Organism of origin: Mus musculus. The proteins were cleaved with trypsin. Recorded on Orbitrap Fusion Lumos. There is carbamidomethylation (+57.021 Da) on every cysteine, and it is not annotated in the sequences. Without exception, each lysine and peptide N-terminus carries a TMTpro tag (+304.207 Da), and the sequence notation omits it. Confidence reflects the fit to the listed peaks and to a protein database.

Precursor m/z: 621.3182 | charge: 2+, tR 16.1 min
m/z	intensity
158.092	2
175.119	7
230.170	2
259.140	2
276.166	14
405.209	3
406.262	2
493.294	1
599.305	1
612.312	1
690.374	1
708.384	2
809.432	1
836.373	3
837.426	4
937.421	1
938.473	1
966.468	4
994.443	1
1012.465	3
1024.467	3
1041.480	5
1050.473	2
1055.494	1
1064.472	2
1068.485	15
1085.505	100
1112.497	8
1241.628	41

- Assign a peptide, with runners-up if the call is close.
  TSQSEETR (very high)

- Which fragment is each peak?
  y1-NH3+ = 158.092 | y1+ = 175.119 | y2-NH3+ = 259.140 | y2+ = 276.166 | y3+ = 405.209 | b1+ = 406.262 | b2+ = 493.294 | precursor-H2O++ = 612.312 | b4-H2O+ = 690.374 | b4+ = 708.384 | a5+ = 809.432 | y7+ = 836.373 | b5+ = 837.426 | a6+ = 938.473 | b6+ = 966.468 | precursor+ = 1241.628

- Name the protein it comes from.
  Calcium/calmodulin-dependent protein kinase type II subunit beta (Camk2b, P28652), residues 510 to 517; it is shared, with other genes numbering 1.

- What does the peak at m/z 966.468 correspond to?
  The ion at m/z 966.468 is b6+, corresponding to the first 6 residues (TSQSEE), charge 1+.

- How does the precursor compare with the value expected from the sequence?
  The calculated m/z comes out at 621.3183, for an error of -0.1 ppm.

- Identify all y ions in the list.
  y1, y2, y3 and y7.